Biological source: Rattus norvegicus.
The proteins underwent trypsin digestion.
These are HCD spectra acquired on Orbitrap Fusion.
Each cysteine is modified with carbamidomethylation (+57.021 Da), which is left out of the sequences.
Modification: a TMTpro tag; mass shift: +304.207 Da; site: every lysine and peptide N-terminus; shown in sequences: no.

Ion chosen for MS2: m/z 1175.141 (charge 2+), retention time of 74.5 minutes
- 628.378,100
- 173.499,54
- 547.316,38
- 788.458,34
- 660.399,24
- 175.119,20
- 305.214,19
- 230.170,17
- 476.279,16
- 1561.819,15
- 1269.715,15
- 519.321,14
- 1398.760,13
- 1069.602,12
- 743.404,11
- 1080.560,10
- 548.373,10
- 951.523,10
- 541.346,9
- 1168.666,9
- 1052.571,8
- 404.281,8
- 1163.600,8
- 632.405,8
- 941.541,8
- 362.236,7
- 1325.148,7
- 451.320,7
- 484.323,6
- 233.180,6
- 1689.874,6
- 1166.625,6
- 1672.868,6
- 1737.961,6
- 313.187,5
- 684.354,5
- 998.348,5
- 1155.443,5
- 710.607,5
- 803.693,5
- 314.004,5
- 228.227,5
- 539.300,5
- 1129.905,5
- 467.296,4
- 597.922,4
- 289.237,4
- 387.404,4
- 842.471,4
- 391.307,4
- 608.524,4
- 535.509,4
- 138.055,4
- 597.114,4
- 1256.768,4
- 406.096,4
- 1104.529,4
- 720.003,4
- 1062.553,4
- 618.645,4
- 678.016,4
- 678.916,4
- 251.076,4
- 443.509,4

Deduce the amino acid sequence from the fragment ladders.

The neutral mass is 2348.267 Da for the 2+ precursor at m/z 1175.141.

y series, read from the C-terminus, beginning at water plus a proton (19.018):
y1 175.119: +156.101 = R
y? 484.323: +309.204 = unidentified residues
y? 541.346: +57.023 = G
y? 628.378: +87.032 = S
y? 743.404: +115.026 = D
y? 842.471: +99.067 = V
y? 941.541: +99.070 = V
y? 1069.602: +128.061 = Q
y? 1168.666: +99.064 = V
y? 1269.715: +101.049 = T
y? 1398.760: +129.045 = E
y? 1561.819: +163.059 = Y
y? 1689.874: +128.055 = Q
Difference between MH+ and the last y ion: 659.40 = unidentified residues

Reading from the N-terminal end, the b series starts at a proton (1.007):
b1 362.236: +361.229 = G with the terminal +304.21
b2 476.279: +114.043 = N
b3 547.316: +71.037 = A
b4 660.399: +113.083 = L/I
b5 788.458: +128.059 = Q
b6 951.523: +163.065 = Y
b7 1080.560: +129.037 = E

Reading, N- to C-terminus: GNALQYETVQVVDSG[309.204]R (unresolved stretches are given as masses). L stands for leucine or isoleucine, which have the same mass.

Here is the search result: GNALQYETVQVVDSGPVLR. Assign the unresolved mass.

309.204: PVL, 309.205 by calculation
The peptide's calculated mass is 2348.266 Da.

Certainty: near certain, 99%
Peak identities: 175.119 is y1 | 305.214 is cleaved tag | 313.187 is ALQ internal | 362.236 is b1 | 467.296 is y4-NH3 | 476.279 is b2 | 484.323 is y4 | 519.321 is a3 | 541.346 is y5 | 547.316 is b3 | 628.378 is y6 | 632.405 is a4 | 660.399 is b4 | 743.404 is y7 | 788.458 is b5 | 842.471 is y8 | 941.541 is y9 | 951.523 is b6 | 1052.571 is y10-NH3 | 1062.553 is b7-H2O | 1069.602 is y10 | 1080.560 is b7 | 1163.600 is b8-H2O | 1166.625 is precursor-NH3^2 | 1168.666 is y11 | 1269.715 is y12 | 1398.760 is y13 | 1561.819 is y14 | 1689.874 is y15